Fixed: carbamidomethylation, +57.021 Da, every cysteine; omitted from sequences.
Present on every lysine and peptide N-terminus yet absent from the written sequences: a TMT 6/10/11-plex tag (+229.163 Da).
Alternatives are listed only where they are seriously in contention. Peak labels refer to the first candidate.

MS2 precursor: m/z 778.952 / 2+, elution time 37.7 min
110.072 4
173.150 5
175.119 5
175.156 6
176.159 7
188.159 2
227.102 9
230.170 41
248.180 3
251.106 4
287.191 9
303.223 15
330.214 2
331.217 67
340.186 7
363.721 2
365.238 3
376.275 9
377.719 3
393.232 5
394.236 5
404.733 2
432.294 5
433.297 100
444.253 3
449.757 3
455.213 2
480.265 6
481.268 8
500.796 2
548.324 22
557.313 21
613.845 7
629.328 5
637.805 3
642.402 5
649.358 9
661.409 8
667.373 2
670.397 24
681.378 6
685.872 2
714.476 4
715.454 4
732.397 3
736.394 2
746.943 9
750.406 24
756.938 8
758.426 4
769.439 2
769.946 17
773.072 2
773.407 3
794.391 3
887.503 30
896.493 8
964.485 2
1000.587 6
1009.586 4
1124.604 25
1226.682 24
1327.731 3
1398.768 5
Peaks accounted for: 376.275 y1 | 433.297 y2 | 548.324 y3 | 661.409 y4 | 887.503 y6 | 444.253 y6^2+ | 1000.587 y7 | 500.796 y7^2+ | 1226.682 y9 | 613.845 y9^2+ | 331.217 b1 | 557.313 b3 | 670.397 b4 | 896.493 b6 | 1124.604 b8 | 303.223 a1 | 642.402 a4 | 769.946 precursor-H2O^2+ | 227.102 int. PE | 340.186 int. PEL | 455.213 int. PELN(+0.98) | 230.170 whole tag
Match: TPELPELN(+0.98)GK [99%]
Backbone bonds with an ion: 7 of 9
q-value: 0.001
Order taken from the database: P2-E3, P5-E6

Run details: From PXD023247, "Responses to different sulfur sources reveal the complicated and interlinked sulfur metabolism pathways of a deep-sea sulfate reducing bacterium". Taxonomy: Oceanidesulfovibrio marinus. Recorded for this sample: run type: fraction series; strain: CS1; material: cells. Peptides were generated by digestion with trypsin. The fragmentation method was HCD, and the measurements were made on Q Exactive Plus.